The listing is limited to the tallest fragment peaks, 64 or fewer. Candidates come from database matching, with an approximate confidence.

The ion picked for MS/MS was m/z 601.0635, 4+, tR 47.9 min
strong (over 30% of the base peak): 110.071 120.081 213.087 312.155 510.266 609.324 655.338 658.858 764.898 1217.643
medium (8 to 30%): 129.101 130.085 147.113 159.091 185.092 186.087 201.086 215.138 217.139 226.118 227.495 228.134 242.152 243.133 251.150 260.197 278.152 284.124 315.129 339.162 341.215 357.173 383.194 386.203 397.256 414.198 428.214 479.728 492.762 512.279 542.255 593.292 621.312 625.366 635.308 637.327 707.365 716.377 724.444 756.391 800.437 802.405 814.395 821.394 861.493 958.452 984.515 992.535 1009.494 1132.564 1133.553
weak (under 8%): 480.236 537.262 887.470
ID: GGAEVQIFAPDVPQMHVIDHIK
Probability: 99%
Modified residues: none | Molecular formula: C108H169N29O31S | Explained intensity: 79% | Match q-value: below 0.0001 | Stretches of unproven order: G1-A3, P13-Q14
Peak labels: [(147.113, "y1"), (260.197, "y2"), (397.256, "y3"), (512.279, "y4"), (625.366, "y5"), (724.444, "y6"), (242.152, "y6+++"), (861.493, "y7"), (992.535, "y8"), (1217.643, "y10"), (609.324, "y10++"), (658.858, "y11++"), (716.377, "y12++"), (764.898, "y13++"), (510.266, "y13+++"), (186.087, "b3"), (315.129, "b4"), (414.198, "b5"), (542.255, "b6"), (655.338, "b7"), (802.405, "b8"), (129.101, "y1-H2O"), (130.085, "y1-NH3"), (707.365, "y12-H2O++"), (756.391, "y13-NH3++"), (637.327, "b7-H2O"), (386.203, "a5"), (185.092, "internal PD-CO"), (201.086, "internal AE"), (213.087, "internal PD"), (226.118, "internal PQ"), (228.134, "internal VQ"), (251.150, "internal HI"), (284.124, "internal APD"), (312.155, "internal PDV"), (341.215, "internal VQI"), (357.173, "internal EVQ"), (383.194, "internal APDV"), (428.214, "internal AEVQ"), (537.262, "internal PDVPQ"), (110.071, "H immonium"), (120.081, "F immonium")]

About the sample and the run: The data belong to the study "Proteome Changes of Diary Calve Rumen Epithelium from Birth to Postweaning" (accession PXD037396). The sample comes from Bos taurus. Sample conditions: strain: Holstein; material: rumen epithelium. Proteolysis was carried out with trypsin. The instrument in this experiment was Q Exactive HF; ions were fragmented by HCD.